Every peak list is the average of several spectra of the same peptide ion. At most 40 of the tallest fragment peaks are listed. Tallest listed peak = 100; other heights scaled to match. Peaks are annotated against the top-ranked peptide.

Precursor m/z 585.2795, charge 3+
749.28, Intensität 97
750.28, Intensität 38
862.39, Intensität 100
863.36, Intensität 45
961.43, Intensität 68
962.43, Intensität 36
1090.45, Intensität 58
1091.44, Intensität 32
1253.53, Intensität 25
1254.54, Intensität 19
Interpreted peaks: y6 = 749.28, y7 +L = 862.39, y8 +V = 961.43, y9 +E = 1090.45, y10 +Y = 1253.53, y6 isotope = 750.28, y7 isotope = 863.36, y8 isotope = 962.43, y9 isotope = 1091.44, y10 isotope = 1254.54
Matches:
1) DISNAYEVLSDDEKR (fairly confident)
Mods: none; Elemental formula: C73H116N20O30; Calculated mass: 1752.8166 Da; Explained intensity: 100%

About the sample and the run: Sample: Zea mays. The fragmentation method was HCD. Fragment masses are of low resolution, good to about 0.5 m/z.